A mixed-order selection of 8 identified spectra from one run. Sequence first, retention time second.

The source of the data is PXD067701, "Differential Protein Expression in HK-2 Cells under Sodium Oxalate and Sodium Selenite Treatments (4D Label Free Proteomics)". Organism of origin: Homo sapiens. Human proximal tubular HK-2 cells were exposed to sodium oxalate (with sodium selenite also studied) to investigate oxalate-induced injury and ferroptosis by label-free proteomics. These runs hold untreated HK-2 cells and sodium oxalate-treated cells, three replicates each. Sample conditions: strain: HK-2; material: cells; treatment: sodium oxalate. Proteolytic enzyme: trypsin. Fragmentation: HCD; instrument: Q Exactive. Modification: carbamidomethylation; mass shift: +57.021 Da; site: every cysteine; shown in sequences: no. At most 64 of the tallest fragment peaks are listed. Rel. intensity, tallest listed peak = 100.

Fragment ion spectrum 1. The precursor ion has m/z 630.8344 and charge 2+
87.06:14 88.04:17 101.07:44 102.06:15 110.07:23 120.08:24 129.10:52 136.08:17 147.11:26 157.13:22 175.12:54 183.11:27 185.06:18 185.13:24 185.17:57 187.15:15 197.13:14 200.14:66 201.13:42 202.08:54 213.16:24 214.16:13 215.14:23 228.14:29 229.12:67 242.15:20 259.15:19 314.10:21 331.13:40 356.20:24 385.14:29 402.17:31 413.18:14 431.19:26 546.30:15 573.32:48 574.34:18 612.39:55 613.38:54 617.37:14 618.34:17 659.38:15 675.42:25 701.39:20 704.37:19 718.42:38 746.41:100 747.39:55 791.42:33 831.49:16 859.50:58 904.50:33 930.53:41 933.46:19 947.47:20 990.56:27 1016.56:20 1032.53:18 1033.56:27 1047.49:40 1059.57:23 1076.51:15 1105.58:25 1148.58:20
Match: SNEAISLEEIR (very high, 99%)
Peak assignments: y6 = 746.41, y7 = 859.50, y1 = 175.12, b2 = 202.08, y8 = 930.53, b3 = 331.13, b4 = 402.17, b4-NH3 = 385.14, y9 = 1059.57, b3-NH3 = 314.10, b2-NH3 = 185.06, y4 = 546.30, y5 = 659.38, Imm-E = 102.06, Imm-N = 87.06
Eluted at 37.6 min

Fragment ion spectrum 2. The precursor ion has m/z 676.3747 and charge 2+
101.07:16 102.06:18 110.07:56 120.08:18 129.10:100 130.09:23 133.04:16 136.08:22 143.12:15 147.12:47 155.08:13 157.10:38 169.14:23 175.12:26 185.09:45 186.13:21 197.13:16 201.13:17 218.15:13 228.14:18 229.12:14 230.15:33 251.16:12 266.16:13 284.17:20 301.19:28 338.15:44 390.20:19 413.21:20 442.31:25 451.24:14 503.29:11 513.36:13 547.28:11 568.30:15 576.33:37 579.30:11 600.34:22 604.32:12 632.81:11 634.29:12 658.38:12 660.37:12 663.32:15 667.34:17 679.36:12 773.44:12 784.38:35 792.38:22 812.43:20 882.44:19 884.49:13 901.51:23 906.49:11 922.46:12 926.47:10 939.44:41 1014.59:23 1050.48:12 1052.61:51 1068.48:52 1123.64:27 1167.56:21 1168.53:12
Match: AEHLQLLEEAAK (very high, 99%)
Peak assignments: y1-H2O = 129.10, Imm-H = 110.07, y1 = 147.12, b3 = 338.15, y10^2 = 576.33, y1-NH3 = 130.09, y9 = 1014.59, y8 = 901.51, Imm-E = 102.06, y2-NH3 = 201.13, Imm-Q = 101.07, b4 = 451.24, y8-NH3 = 884.49, y2 = 218.15, y6 = 660.37, y7 = 773.44, b5 = 579.30, y5 = 547.28
Eluted at 28.7 min

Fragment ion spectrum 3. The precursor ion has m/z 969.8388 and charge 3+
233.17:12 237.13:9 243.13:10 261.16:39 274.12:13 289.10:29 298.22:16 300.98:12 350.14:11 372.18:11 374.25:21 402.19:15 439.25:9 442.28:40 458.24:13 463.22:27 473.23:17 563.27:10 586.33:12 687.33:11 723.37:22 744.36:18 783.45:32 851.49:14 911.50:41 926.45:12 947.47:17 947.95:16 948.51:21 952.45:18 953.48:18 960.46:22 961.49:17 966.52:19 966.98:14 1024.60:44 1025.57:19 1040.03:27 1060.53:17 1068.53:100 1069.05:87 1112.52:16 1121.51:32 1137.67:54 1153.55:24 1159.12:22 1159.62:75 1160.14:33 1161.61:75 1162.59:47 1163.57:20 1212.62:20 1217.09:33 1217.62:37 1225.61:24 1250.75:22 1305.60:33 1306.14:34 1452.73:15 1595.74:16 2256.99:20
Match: LAICQWGFDDEANHLLLQNNLPAVR (very high, 99%)
Peak assignments: y19^2 = 1068.53, y10 = 1137.67, y9 = 1024.60, y8 = 911.50, y4 = 442.28, y21-NH3^2 = 1217.09, y7 = 783.45, y18^2 = 1040.03, y21^2 = 1225.61, y11 = 1250.75, y17^2 = 966.52, b3 = 298.22, y15^2 = 851.49, b4 = 458.24
Eluted at 128.0 min

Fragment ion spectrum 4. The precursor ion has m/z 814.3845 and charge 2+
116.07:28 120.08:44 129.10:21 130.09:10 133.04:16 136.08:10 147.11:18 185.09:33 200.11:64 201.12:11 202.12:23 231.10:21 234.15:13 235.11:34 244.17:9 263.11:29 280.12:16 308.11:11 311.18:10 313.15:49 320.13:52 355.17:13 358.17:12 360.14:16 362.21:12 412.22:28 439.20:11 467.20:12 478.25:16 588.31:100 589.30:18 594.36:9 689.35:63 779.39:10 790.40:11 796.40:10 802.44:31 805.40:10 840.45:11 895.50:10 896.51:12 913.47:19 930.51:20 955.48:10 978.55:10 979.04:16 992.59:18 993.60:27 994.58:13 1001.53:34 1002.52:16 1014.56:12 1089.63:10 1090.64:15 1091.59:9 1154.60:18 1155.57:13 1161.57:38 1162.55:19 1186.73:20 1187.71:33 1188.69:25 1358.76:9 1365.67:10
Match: DFGFCAQITPEQSK (very high, 99%)
Peak assignments: y5 = 588.31, y6 = 689.35, b3 = 320.13, Imm-F = 120.08, y10 = 1161.57, y9 = 1001.53, a2 = 235.11, y7 = 802.44, b2 = 263.11, y1-H2O = 129.10, y8 = 930.51, y8-NH3 = 913.47, y1 = 147.11, Imm-C(cam) = 133.04, int. CAQ = 360.14, y2 = 234.15, b4 = 467.20, y3 = 362.21, a4 = 439.20, y12 = 1365.67, y1-NH3 = 130.09
Eluted at 57.5 min

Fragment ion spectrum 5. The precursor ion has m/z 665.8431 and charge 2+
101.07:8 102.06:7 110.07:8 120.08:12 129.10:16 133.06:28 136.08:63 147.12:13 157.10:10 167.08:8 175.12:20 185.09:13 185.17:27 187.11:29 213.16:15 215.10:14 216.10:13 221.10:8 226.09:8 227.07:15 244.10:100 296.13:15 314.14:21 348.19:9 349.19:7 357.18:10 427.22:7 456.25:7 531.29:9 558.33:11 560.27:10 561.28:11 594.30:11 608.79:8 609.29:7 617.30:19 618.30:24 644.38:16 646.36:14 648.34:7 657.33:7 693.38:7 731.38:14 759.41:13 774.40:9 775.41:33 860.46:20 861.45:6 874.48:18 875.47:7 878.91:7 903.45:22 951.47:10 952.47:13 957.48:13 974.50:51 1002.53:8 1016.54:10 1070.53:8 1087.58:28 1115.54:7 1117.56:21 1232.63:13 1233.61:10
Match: DQINTDLNLER (very high, 99%)
Peak assignments: b2 = 244.10, y8 = 974.50, y9 = 1087.58, y7 = 860.46, y1 = 175.12, y5 = 644.38, b2-NH3 = 227.07, a2 = 216.10, y6 = 759.41, y8-NH3 = 957.48, b3 = 357.18, y4 = 531.29, b2-H2O = 226.09, Imm-Q = 101.07, int. DLNL = 456.25, Imm-E = 102.06, precursor-NH3^2 = 657.33
Eluted at 32.0 min

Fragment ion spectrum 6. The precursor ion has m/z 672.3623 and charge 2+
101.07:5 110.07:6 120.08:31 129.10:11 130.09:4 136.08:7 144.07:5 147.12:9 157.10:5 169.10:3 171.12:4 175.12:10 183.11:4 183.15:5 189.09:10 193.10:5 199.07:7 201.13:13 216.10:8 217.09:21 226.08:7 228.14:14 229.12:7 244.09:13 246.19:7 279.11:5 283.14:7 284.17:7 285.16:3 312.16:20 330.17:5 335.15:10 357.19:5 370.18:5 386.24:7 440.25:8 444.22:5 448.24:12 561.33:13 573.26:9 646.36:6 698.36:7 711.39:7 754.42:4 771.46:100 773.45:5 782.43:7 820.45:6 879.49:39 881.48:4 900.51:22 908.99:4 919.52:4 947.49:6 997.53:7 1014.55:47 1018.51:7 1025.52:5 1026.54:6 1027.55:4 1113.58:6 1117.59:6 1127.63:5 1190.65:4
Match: DTINEPILLCR (very high, 99%)
Peak assignments: y6 = 771.46, y8 = 1014.55, y7 = 900.51, b2 = 217.09, b3-H2O = 312.16, int. IN = 228.14, y4 = 561.33, int. NE = 244.09, y3 = 448.24, y1 = 175.12, a2 = 189.09, y2 = 335.15, b5 = 573.26, int. NE-CO = 216.10, y8-NH3 = 997.53, b2-H2O = 199.07, y6^2 = 386.24, b4 = 444.22, b3 = 330.17, y9 = 1127.63
Eluted at 60.4 min

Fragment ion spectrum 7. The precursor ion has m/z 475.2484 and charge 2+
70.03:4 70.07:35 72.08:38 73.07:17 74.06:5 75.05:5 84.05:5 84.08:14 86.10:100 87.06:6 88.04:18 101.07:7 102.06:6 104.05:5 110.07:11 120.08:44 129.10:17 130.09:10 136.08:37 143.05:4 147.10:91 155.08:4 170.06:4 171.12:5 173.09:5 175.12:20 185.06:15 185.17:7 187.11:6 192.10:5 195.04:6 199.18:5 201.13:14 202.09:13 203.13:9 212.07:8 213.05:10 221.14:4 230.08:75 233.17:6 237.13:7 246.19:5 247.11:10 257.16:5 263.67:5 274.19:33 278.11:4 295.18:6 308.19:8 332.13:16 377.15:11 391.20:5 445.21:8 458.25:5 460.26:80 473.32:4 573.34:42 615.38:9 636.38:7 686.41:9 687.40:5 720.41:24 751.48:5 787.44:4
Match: DNFLGEVR (very high, 98%)
Peak assignments: Imm-L/I = 86.10, y4 = 460.26, b2 = 230.08, Imm-F = 120.08, y5 = 573.34, Imm-V = 72.08, y2 = 274.19, y6 = 720.41, y1 = 175.12, a1 = 88.04, a2 = 202.09, b3 = 377.15, b2-NH3 = 213.05, b2-H2O = 212.07, Imm-N = 87.06, Imm-E = 102.06, int. LG = 171.12, y2-NH3 = 257.16, Imm-E-H2O = 84.05
Eluted at 34.0 min

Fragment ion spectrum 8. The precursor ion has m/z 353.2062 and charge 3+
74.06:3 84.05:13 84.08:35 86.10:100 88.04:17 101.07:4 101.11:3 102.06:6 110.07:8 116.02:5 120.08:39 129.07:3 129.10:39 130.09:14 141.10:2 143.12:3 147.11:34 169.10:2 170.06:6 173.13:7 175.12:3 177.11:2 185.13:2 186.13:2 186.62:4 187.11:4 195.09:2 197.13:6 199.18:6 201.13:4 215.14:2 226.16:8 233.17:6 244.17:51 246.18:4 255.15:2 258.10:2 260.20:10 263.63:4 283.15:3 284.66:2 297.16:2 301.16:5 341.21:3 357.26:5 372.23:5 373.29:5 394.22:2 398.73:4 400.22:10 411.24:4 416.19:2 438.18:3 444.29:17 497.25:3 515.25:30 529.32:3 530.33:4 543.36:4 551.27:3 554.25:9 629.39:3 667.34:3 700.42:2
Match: KGDVDVSLPK (very high, 99%)
Peak assignments: Imm-L/I = 86.10, y2 = 244.17, y1-H2O = 129.10, Imm-K-NH3 = 84.08, y1 = 147.11, b5 = 515.25, y4 = 444.29, Imm-D = 88.04, y1-NH3 = 130.09, b4 = 400.22, y2-H2O = 226.16, int. SL-CO = 173.13, y3 = 357.26, b3 = 301.16, a4 = 372.23, int. VS = 187.11, int. SL = 201.13, y5 = 543.36, a1 = 101.11, y1^2 = 74.06, b5-H2O = 497.25, b3-H2O = 283.15, b2 = 186.13, b2-NH3 = 169.10
Eluted at 19.9 min